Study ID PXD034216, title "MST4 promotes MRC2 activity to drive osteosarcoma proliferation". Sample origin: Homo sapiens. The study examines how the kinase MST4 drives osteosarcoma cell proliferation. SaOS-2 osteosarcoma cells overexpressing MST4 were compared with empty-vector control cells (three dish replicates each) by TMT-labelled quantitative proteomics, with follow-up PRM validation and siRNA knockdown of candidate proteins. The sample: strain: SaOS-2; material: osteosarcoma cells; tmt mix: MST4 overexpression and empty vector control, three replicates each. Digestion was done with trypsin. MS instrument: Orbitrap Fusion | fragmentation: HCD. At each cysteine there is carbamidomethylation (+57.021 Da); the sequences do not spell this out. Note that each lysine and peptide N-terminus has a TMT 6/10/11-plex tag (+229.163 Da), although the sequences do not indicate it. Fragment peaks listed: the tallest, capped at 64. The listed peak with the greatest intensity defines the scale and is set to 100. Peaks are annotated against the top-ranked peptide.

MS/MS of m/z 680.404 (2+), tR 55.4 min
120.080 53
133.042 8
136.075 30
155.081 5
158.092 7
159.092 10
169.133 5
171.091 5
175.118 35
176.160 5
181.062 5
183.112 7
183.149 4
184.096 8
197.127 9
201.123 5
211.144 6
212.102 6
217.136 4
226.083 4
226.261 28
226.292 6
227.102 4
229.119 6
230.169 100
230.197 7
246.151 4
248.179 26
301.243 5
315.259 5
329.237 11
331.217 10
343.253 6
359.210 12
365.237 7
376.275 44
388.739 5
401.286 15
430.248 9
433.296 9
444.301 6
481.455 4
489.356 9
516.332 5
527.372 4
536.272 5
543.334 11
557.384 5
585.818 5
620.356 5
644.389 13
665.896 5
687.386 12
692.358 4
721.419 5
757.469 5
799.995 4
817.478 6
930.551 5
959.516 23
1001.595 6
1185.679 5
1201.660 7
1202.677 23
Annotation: 175.12 -> y_1 +R; 401.29 -> y_3 +LL; 817.48 -> y_7; 930.55 -> y_8 +I; 1001.60 -> y_9 +A; 359.21 -> b_1 +E; 430.25 -> b_2 +A; 543.33 -> b_3 +I; 644.39 -> b_4 +T; 757.47 -> b_5 +L; 959.52 -> b_7 +SD; 1185.68 -> b_9 +LL; 158.09 -> y_1-NH3; 331.22 -> a_1; 230.17 -> cleaved tag
Top hit: EAITLSDLLR
Assignment confidence: 99%
Modifications: only the fixed ones
Monoisotopic mass: 1358.7972 Da
Cleavages seen: 7 of 9
Protein match: TATA box-binding protein-associated factor RNA polymerase I subunit B (TAF1B, Q53T94)
Measured neutral mass: 1358.793 Da
Order not fixed by the main ion series: S6-D7